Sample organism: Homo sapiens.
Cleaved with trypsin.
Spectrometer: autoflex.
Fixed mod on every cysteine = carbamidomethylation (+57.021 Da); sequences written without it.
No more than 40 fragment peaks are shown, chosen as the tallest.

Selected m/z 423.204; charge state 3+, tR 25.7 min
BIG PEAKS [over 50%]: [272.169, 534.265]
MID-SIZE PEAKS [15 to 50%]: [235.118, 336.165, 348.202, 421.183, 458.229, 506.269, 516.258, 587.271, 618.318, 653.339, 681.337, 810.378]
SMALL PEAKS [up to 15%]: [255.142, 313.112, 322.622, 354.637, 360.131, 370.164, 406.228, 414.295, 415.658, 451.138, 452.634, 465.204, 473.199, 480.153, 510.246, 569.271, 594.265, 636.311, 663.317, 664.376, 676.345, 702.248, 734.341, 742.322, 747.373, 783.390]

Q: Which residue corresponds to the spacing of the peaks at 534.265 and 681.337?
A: Peak-to-peak difference 147.072; matches phenylalanine (F), residue mass 147.068.

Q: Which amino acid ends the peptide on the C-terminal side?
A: Arginine, symbol R.

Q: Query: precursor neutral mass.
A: Subtract 1.00728 from the m/z and multiply the result by 3: 1266.590 Da.

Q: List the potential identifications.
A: PHLGEFEADPR
Certainty: 0.99

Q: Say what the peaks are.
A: [(272.17, "y2+"), (534.27, "b5+"), (681.34, "b6+"), (653.34, "a6+"), (587.27, "y5+"), (348.20, "b3+"), (235.12, "b2+"), (458.23, "y4+"), (506.27, "a5+"), (810.38, "b7+"), (516.26, "b5-H2O+"), (569.27, "y5-H2O+"), (255.14, "y2-NH3+"), (663.32, "b6-H2O+"), (734.34, "y6+")]

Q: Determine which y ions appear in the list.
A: y2, y4, y5 and y6.

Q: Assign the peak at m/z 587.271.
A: The ion observed at m/z 587.271 is y5+. It represents the last 5 residues (EADPR), charge 1+.